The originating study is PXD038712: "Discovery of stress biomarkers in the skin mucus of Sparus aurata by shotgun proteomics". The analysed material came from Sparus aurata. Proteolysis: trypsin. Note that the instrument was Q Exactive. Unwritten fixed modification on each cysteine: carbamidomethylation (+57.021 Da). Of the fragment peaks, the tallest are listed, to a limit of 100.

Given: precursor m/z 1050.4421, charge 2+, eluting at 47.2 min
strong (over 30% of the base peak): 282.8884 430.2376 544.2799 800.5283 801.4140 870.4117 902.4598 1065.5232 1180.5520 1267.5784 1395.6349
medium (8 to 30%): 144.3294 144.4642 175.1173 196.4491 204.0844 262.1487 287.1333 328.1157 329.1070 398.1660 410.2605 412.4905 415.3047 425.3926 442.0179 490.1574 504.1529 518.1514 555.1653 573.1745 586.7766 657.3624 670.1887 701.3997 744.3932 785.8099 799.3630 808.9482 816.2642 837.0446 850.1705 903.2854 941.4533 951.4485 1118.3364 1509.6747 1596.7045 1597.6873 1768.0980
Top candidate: GSEDDSNQSDYTGSINPASR
Match confidence: 99%
Alternative assignments: -
Chemical formula: C82H126N26O39
Monoisotopic mass: 2098.8675 Da
Mass error: +1.0 ppm
Bonds covered: 14 of 19
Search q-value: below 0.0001
Protein: Double PHD fingers 2 (dpf2, A0A671YJH9)
Order not shown by the fragments: G1-D5, P17-A18
Interpreted peaks:
| m/z | ion |
|---|---|
| 430.2376 | y(4) |
| 1267.5784 | y(12) |
| 801.4140 | y(8) |
| 902.4598 | y(9) |
| 544.2799 | y(5) |
| 1065.5232 | y(10) |
| 1180.5520 | y(11) |
| 1395.6349 | y(13) |
| 262.1487 | y(2) |
| 1509.6747 | y(14) |
| 1596.7045 | y(15) |
| 657.3624 | y(6) |
| 175.1173 | y(1) |
| 744.3932 | y(7) |
| 816.2642 | b(8)-NH3 |
| 504.1529 | b(5) |
| 573.1745 | b(6)-H2O |
| 903.2854 | b(9)-NH3 |